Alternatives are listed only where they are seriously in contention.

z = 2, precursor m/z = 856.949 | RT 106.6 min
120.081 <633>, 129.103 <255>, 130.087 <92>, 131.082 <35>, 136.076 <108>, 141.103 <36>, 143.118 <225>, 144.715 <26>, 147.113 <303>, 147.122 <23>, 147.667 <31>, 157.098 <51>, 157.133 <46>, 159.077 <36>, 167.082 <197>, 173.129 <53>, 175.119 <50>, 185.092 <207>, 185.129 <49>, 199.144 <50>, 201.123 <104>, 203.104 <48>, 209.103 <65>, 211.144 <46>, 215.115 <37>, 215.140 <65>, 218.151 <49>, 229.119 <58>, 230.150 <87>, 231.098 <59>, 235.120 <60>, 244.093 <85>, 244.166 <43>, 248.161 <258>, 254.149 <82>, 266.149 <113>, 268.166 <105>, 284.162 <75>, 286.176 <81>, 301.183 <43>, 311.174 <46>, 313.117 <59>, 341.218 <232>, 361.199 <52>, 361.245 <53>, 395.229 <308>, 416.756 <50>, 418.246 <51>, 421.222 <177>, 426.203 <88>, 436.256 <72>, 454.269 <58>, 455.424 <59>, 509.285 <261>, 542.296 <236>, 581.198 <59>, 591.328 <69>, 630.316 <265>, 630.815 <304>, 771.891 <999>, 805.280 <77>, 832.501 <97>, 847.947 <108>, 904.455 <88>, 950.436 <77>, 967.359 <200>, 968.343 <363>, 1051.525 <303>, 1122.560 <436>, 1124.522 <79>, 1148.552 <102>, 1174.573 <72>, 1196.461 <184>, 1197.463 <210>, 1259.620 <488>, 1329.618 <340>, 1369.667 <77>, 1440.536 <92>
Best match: GLPSVHAFNTFFFTK
ID confidence: very likely, 90%
PTMs: none; Elemental formula: C84H117N19O20; Theoretical neutral mass: 1711.8722 Da; Cleavages seen: 10 of 14; From protein: Sentrin-specific protease 1 (SENP1, Q9P0U3); Observed mass: 1711.883 Da; Residues whose order the peaks leave open: G1-L2, S4-V5, N9-F11
Interpreted peaks: y13^2+ 771.891 | immonium F 120.081 | y10 1259.620 | y9 1122.560 | y3 395.229 | y10^2+ 13C 630.815 | y1 147.113 | y8 1051.525 | y10^2+ 630.316 | y2 248.161 | y1-H2O 129.103 | y4 542.296 | a2 143.118 | internal PS 185.092 | internal PS-H2O 167.082 | internal PSVH 421.222 | internal PSV-H2O 266.149 | parent-H2O^2+ 847.947 | b3 268.166 | y1-NH3 130.087 | y7 904.455 | y2-H2O 230.150 | internal PSV 284.162 | b5-H2O 436.256 | b6 591.328 | internal HA 209.103 | b5 454.269 | internal PS-CO 157.098 | internal LP 211.144

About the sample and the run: Species: Homo sapiens. The enzyme used for digestion was trypsin. The spectra were recorded with HCD fragmentation.